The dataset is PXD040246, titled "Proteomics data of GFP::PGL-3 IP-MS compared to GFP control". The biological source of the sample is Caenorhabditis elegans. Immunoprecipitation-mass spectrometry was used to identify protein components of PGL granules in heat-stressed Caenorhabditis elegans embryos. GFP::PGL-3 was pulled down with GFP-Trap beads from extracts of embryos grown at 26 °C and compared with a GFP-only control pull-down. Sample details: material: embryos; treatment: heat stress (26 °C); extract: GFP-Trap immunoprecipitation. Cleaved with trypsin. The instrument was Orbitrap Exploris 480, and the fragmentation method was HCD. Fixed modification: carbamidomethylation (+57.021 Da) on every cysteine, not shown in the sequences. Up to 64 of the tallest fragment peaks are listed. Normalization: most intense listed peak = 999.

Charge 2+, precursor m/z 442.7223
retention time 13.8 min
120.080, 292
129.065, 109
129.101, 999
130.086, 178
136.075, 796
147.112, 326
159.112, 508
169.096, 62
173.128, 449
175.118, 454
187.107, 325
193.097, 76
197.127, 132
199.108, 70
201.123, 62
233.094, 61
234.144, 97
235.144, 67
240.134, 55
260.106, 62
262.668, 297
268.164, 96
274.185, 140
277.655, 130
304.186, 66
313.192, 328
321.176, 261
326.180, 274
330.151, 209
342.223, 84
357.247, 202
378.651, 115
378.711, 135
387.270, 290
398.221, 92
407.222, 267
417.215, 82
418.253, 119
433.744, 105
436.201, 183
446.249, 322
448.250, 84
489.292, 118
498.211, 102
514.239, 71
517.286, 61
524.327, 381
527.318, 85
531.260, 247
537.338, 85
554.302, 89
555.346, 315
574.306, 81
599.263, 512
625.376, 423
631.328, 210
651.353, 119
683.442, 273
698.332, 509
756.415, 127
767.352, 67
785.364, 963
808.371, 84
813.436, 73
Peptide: VSVYDSSK 99%
PTMs: none | Calculated monoisotopic mass: 883.4287 Da | Share of listed intensity explained: 42% | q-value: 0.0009 | Protein: long-chain-fatty-acid--CoA ligase (acs-4, Q20121) | Position in protein: 5-12 | Measured neutral mass: 883.430 Da
Identified fragments:
120.080, 292 <?>
129.065, 109 <?>
129.101, 999 <y1-H2O+>
130.086, 178 <y1-NH3+>
136.075, 796 <imm. Y>
147.112, 326 <y1+>
159.112, 508 <a2+>
169.096, 62 <b2-H2O+>
173.128, 449 <?>
175.118, 454 <?>
187.107, 325 <b2+>
193.097, 76 <?>
197.127, 132 <?>
199.108, 70 <?>
201.123, 62 <?>
233.094, 61 <?>
234.144, 97 <y2+>
235.144, 67 <?>
240.134, 55 <?>
260.106, 62 <?>
262.668, 297 <?>
268.164, 96 <b3-H2O+>
274.185, 140 <?>
277.655, 130 <?>
304.186, 66 <?>
313.192, 328 <?>
321.176, 261 <y3+>
326.180, 274 <?>
330.151, 209 <?>
342.223, 84 <?>
357.247, 202 <?>
378.651, 115 <?>
378.711, 135 <?>
387.270, 290 <?>
398.221, 92 <?>
407.222, 267 <?>
417.215, 82 <?>
418.253, 119 <?>
433.744, 105 <?>
436.201, 183 <y4+>
446.249, 322 <?>
448.250, 84 <?>
489.292, 118 <?>
498.211, 102 <?>
514.239, 71 <?>
517.286, 61 <?>
524.327, 381 <?>
527.318, 85 <?>
531.260, 247 <?>
537.338, 85 <?>
554.302, 89 <?>
555.346, 315 <?>
574.306, 81 <?>
599.263, 512 <y5+>
625.376, 423 <?>
631.328, 210 <?>
651.353, 119 <?>
683.442, 273 <?>
698.332, 509 <y6+>
756.415, 127 <?>
767.352, 67 <y7-H2O+>
785.364, 963 <y7+>
808.371, 84 <?>
813.436, 73 <?>